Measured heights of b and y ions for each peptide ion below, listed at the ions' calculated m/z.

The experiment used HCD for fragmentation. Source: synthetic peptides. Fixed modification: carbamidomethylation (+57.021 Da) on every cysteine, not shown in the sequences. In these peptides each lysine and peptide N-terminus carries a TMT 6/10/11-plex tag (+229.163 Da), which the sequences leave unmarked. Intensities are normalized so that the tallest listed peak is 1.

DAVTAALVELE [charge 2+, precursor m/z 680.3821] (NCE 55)
pic 871.509 / 0.03 "b7"
pic 758.425 / 0.51 "b6"
pic 687.387 / 1.00 "b5"
pic 616.350 / 0.94 "b4"
pic 515.303 / 0.71 "b3"
pic 416.234 / 0.82 "b2"
pic 345.197 / 0.57 "b1"
pic 261.145 / 0.07 "y2"
pic 148.060 / 0.22 "y1"

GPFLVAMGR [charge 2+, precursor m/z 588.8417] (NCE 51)
pic 890.492 / 0.02 "y8"
pic 814.502 / 0.03 "b6"
pic 793.439 / 0.05 "y7"
pic 743.465 / 0.14 "b5"
pic 646.370 / 0.06 "y6"
pic 644.397 / 0.72 "b4"
pic 533.286 / 0.10 "y5"
pic 531.313 / 1.00 "b3"
pic 434.218 / 0.12 "y4"
pic 384.244 / 0.09 "b2"
pic 363.181 / 0.08 "y3"
pic 287.192 / 0.41 "b1"
pic 232.140 / 0.13 "y2"
pic 175.119 / 0.49 "y1"

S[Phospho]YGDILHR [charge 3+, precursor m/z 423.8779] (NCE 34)
pic 845.364 / 0.05 "b5"
pic 732.280 / 0.44 "b4"
pic 710.394 / 0.02 "y6"
pic 653.373 / 0.07 "y5"
pic 617.253 / 0.09 "b3"
pic 560.232 / 0.04 "b2"
pic 538.346 / 0.18 "y4"
pic 425.262 / 1.00 "y3"
pic 397.169 / 0.13 "b1"
pic 327.190 / 0.01 "y5^2+"
pic 312.178 / 0.81 "y2"
pic 269.677 / 0.08 "y4^2+"
pic 213.135 / 0.15 "y3^2+"
pic 175.119 / 0.63 "y1"
pic 156.593 / 0.13 "y2^2+"

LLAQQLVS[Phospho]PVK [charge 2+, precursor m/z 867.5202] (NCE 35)
pic 995.645 / 0.19 "b7"
pic 896.577 / 0.41 "b6"
pic 783.493 / 0.51 "b5"
pic 655.434 / 0.37 "b4"
pic 572.397 / 0.91 "y3"
pic 527.375 / 0.43 "b3"
pic 475.344 / 0.06 "y2"
pic 456.338 / 0.53 "b2"
pic 376.276 / 1.00 "y1"
pic 343.254 / 0.58 "b1"

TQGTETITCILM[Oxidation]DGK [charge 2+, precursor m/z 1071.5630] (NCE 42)
pic 1221.598 / 0.05 "b9"
pic 1061.568 / 0.09 "b8"
pic 960.520 / 0.11 "b7"
pic 847.436 / 0.31 "b6"
pic 746.388 / 0.31 "b5"
pic 617.346 / 0.14 "b4"
pic 548.324 / 0.17 "y3"
pic 516.298 / 0.12 "b3"
pic 459.276 / 0.22 "b2"
pic 433.297 / 1.00 "y2"
pic 376.276 / 0.27 "y1"
pic 331.218 / 0.40 "b1"

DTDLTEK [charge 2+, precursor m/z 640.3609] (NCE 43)
pic 935.525 / 0.11 "y6"
pic 904.446 / 0.11 "b6"
pic 834.477 / 0.05 "y5"
pic 775.404 / 0.13 "b5"
pic 719.450 / 0.24 "y4"
pic 674.356 / 0.20 "b4"
pic 606.366 / 0.21 "y3"
pic 561.272 / 1.00 "b3"
pic 505.318 / 0.20 "y2"
pic 446.245 / 0.10 "b2"
pic 376.276 / 0.40 "y1"
pic 345.197 / 0.41 "b1"

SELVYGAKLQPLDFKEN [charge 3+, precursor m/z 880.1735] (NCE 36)
pic 1419.861 / 0.03 "b9"
pic 1332.736 / 0.06 "y9"
pic 1219.652 / 0.09 "y8"
pic 1097.138 / 0.06 "y15^2+"
pic 1091.593 / 0.53 "y7"
pic 1040.596 / 0.06 "y14^2+"
pic 991.062 / 0.12 "y13^2+"
pic 949.519 / 0.09 "b7"
pic 937.045 / 0.34 "b13^2+"
pic 909.530 / 0.09 "y12^2+"
pic 881.457 / 0.12 "y5"
pic 881.019 / 0.09 "y11^2+"
pic 879.532 / 0.41 "b12^2+"
pic 878.482 / 0.09 "b6"
pic 845.501 / 0.09 "y10^2+"
pic 821.461 / 0.22 "b5"
pic 774.464 / 1.00 "b10^2+"
pic 766.430 / 0.53 "y4"
pic 710.434 / 0.44 "b9^2+"
pic 658.397 / 0.47 "b4"
pic 653.892 / 0.72 "b8^2+"
pic 619.361 / 0.12 "y3"
pic 559.329 / 0.47 "b3"
pic 546.300 / 0.03 "y7^2+"
pic 446.245 / 0.41 "b2"
pic 317.202 / 0.16 "b1"

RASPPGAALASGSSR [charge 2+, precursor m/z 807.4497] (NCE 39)
pic 1228.628 / 0.71 "y14"
pic 1157.591 / 0.28 "y13"
pic 1121.663 / 0.16 "b10"
pic 1070.559 / 0.95 "y12"
pic 1050.626 / 0.16 "b9"
pic 973.506 / 0.25 "y11"
pic 937.542 / 0.27 "b8"
pic 866.505 / 0.20 "b7"
pic 819.432 / 0.15 "y9"
pic 748.395 / 0.15 "y8"
pic 720.394 / 0.46 "b14^2+"
pic 676.878 / 0.20 "b13^2+"
pic 633.362 / 0.26 "b12^2+"
pic 604.851 / 0.19 "b11^2+"
pic 561.335 / 0.38 "b10^2+"
pic 544.340 / 0.51 "b3"
pic 525.817 / 0.69 "b9^2+"
pic 493.237 / 0.22 "y5"
pic 469.274 / 0.76 "b8^2+"
pic 457.308 / 0.16 "b2"
pic 433.756 / 0.15 "b7^2+"
pic 386.271 / 1.00 "b1"
pic 175.119 / 0.86 "y1"

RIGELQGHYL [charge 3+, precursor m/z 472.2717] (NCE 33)
pic 983.584 / 0.11 "b7"
pic 926.562 / 0.02 "b6"
pic 685.419 / 0.02 "b4"
pic 642.357 / 0.02 "b9^2+"
pic 560.825 / 1.00 "b8^2+"
pic 492.295 / 0.90 "b7^2+"
pic 489.246 / 0.01 "y4"
pic 463.785 / 0.24 "b6^2+"
pic 432.224 / 0.02 "y3"
pic 399.755 / 0.03 "b5^2+"
pic 386.271 / 0.02 "b1"
pic 343.213 / 0.06 "b4^2+"
pic 295.165 / 0.28 "y2"
pic 193.639 / 0.01 "b1^2+"
pic 132.102 / 0.03 "y1"

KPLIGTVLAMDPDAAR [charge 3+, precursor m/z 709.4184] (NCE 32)
pic 1539.820 / 0.03 "y15"
pic 1329.683 / 0.02 "y13"
pic 1280.871 / 0.01 "b8"
pic 1216.599 / 0.07 "y12"
pic 1167.786 / 0.03 "b7"
pic 1159.578 / 0.02 "y11"
pic 1068.718 / 0.03 "b6"
pic 1058.530 / 0.04 "y10"
pic 976.568 / 0.02 "b15^2+"
pic 967.670 / 0.01 "b5"
pic 959.461 / 0.16 "y9"
pic 910.649 / 0.03 "b4"
pic 905.531 / 0.06 "b13^2+"
pic 846.377 / 0.20 "y8"
pic 799.491 / 0.71 "b11^2+"
pic 797.565 / 0.02 "b3"
pic 775.340 / 0.12 "y7"
pic 770.414 / 0.01 "y15^2+"
pic 741.978 / 0.05 "b10^2+"
pic 676.458 / 0.40 "b9^2+"
pic 644.300 / 0.06 "y6"
pic 640.939 / 0.52 "b8^2+"
pic 587.428 / 0.12 "b1"
pic 584.397 / 0.60 "b7^2+"
pic 534.863 / 0.41 "b6^2+"
pic 529.273 / 1.00 "y5"
pic 484.339 / 0.10 "b5^2+"
pic 455.828 / 0.19 "b4^2+"
pic 399.286 / 0.13 "b3^2+"
pic 317.193 / 0.25 "y3"
pic 294.218 / 0.08 "b1^2+"
pic 175.119 / 0.09 "y1"

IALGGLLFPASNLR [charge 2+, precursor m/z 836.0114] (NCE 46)
pic 1328.769 / 0.10 "y13"
pic 1257.731 / 0.06 "y12"
pic 1144.647 / 0.11 "y11"
pic 1087.626 / 0.04 "y10"
pic 1030.604 / 0.02 "y9"
pic 1014.655 / 0.06 "b8"
pic 917.520 / 0.06 "y8"
pic 867.586 / 0.26 "b7"
pic 804.436 / 0.10 "y7"
pic 754.502 / 0.61 "b6"
pic 657.368 / 0.27 "y6"
pic 641.418 / 0.76 "b5"
pic 584.397 / 0.22 "b4"
pic 560.315 / 0.04 "y5"
pic 527.375 / 0.24 "b3"
pic 489.278 / 0.09 "y4"
pic 414.291 / 0.82 "b2"
pic 402.246 / 0.07 "y3"
pic 343.254 / 1.00 "b1"
pic 288.203 / 0.13 "y2"
pic 175.119 / 0.60 "y1"